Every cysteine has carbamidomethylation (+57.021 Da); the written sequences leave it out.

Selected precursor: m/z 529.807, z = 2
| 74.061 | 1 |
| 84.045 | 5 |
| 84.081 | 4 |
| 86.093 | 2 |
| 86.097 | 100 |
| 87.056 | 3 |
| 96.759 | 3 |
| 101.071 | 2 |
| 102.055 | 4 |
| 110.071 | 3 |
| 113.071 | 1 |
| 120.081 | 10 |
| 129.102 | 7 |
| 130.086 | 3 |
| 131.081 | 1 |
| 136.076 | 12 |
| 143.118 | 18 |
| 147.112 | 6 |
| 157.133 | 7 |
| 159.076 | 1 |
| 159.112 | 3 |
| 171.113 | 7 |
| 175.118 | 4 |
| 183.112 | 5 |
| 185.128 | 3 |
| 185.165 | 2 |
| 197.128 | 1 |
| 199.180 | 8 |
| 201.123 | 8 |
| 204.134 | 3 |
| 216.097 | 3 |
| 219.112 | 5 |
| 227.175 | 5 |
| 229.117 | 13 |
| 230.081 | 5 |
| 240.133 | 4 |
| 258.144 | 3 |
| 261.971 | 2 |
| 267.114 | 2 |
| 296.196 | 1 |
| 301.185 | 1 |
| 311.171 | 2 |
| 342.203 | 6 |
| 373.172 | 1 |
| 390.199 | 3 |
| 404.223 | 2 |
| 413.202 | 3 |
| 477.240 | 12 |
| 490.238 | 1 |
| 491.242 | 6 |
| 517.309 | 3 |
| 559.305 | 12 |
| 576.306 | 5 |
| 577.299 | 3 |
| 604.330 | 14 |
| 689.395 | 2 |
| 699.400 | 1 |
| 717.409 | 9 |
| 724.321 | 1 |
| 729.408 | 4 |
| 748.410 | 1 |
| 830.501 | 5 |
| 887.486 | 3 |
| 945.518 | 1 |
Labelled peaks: y1 +K (147.112); y3 +NE (390.199); y4 +T (491.242); y5 +L (604.330); y6 +I (717.409); y7 +I (830.501); y8 +D (945.518); b2 +ID (229.117); b3 +I (342.203); y1-18 (129.102); y1-17 (130.086); y2-18 (258.144); y3-17 (373.172); y6-18 (699.400); a2 (201.123); internal II-28 (199.180); internal TN (216.097); internal II (227.175); immonium T (74.061); immonium E-18 (84.045); immonium K-17 (84.081); immonium L/I (86.097); immonium N (87.056); immonium E (102.055)
Candidates:
1) IDIILTNEK (prob. 0.99)
Share of listed intensity explained: 58%; Protein: Expressed protein (TRIADDRAFT_64281, B3S8E4); Location: 98-106

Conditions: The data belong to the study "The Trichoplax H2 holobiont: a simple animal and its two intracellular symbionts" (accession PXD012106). Organism(s): Trichoplax sp. H2. The sample: material: whole animals. The peptides come from proteins digested with trypsin. Instrument used: Q Exactive. Fragmentation used: HCD.